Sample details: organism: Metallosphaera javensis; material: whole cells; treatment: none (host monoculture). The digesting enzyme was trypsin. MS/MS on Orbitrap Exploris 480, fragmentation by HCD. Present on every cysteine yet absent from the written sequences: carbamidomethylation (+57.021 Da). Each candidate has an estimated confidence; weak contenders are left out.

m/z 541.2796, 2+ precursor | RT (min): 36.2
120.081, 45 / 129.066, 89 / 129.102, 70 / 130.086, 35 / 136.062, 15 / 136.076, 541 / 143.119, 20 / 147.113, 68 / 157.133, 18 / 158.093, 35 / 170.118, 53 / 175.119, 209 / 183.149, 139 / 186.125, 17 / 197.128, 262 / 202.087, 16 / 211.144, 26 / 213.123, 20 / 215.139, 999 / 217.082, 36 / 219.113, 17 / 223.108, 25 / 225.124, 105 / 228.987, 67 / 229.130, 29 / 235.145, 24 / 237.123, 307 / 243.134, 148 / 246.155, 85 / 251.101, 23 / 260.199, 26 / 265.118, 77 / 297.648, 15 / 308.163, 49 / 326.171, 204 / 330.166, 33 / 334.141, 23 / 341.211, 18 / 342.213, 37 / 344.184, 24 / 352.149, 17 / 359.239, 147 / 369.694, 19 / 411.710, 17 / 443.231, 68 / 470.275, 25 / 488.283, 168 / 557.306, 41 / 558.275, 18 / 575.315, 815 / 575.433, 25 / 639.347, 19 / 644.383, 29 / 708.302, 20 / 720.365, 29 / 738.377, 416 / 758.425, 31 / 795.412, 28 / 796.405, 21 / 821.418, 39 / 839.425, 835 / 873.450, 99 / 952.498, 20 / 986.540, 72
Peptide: EITYSELAR, probability 99%
Modifications: none
Chemical formula: C47H76N12O17
Precursor error: -0.5 ppm
Share of listed intensity explained: 78%
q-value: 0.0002
Order taken from the database: E1-I2
Peak labels: y_1 175.119; y_2 246.155; y_3 359.239; y_4 488.283; y_5 575.315; y_6 738.377; y_6++ 369.694; y_7 839.425; b_2 243.134; b_3 344.184; y_1-NH3 158.093; y_2-NH3 229.130; y_3-NH3 342.213; y_4-H2O 470.275; y_5-H2O 557.306; y_6-H2O 720.365; y_7-H2O 821.418; b_2-H2O 225.124; b_3-H2O 326.171; a_2 215.139; int SE 217.082; int YS-CO 223.108; int TY-CO 237.123; int YS 251.101; int TY 265.118; int SEL 330.166; int TYS-H2O 334.141; int TYS 352.149; Y immonium 136.076